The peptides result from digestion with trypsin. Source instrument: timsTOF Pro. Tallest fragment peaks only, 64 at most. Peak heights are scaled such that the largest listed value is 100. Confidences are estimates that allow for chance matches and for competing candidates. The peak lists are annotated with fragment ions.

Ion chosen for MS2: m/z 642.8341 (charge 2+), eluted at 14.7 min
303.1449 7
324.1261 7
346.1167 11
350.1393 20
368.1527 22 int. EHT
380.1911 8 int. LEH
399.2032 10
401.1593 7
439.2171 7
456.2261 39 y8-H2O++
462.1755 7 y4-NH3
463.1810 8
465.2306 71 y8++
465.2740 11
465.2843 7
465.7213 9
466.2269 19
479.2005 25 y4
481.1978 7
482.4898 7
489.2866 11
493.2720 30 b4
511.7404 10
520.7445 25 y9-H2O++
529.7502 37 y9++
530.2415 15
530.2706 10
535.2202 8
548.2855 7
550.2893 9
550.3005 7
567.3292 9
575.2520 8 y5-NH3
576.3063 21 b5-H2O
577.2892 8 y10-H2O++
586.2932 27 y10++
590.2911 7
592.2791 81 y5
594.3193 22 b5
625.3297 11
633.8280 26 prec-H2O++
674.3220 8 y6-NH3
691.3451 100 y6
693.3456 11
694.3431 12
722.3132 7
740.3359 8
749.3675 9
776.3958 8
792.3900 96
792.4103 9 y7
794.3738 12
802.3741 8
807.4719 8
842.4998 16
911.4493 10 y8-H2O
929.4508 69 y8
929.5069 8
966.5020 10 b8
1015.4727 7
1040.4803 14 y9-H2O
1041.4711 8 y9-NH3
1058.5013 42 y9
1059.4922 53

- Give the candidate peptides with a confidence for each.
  {"ILEHTVLC[Carbamidomethyl]GSR": 0.99}

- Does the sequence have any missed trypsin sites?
  No, none.

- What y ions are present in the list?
  y4, y5, y6, y7, y8, y9 and y10.